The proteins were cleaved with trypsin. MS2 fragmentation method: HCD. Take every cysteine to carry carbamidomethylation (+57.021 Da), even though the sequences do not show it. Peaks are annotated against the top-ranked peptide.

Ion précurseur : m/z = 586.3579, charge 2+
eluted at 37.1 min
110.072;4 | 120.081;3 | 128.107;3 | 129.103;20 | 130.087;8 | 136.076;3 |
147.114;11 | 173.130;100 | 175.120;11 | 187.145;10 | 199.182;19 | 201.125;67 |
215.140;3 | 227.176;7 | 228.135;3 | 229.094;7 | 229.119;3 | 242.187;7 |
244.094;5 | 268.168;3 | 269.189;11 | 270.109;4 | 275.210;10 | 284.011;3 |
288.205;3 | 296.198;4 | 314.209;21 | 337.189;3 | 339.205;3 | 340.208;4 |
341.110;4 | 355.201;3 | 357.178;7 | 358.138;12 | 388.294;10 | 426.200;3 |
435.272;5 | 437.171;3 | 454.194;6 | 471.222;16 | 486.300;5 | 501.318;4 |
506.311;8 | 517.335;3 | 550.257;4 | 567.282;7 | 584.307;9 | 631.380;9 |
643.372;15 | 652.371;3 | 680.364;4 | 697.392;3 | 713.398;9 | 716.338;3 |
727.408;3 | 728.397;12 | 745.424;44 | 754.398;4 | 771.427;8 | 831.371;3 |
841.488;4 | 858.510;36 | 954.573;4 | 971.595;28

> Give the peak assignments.
147.114 = y1 +K, 275.210 = y2 +K, 388.294 = y3 +L, 517.335 = y4 +E, 631.380 = y5 +N, 745.424 = y6 +N, 858.510 = y7 +L, 971.595 = y8 +L, 486.300 = y8 2+, 201.125 = b2 +SL, 314.209 = b3 +L, 129.103 = y1-H2O, 130.087 = y1-NH3, 727.408 = y6-H2O, 728.397 = y6-NH3, 841.488 = y7-NH3, 954.573 = y8-NH3, 296.198 = b3-H2O, 173.130 = a2, 199.182 = internal LL-CO, 227.176 = internal LL, 228.135 = internal LN, 229.094 = internal NN, 242.187 = internal LK, 244.094 = internal NE, 357.178 = internal NEL, 358.138 = internal NNE, 471.222 = internal LNNE

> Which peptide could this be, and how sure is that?
1. SLLLNNELKK: 99%

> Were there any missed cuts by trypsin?
Cleavage was missed after K9, for a total of 1.

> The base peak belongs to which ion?
The ion a2 accounts for m/z 173.130: the first 2 residues (SL), charge 1+, minus CO.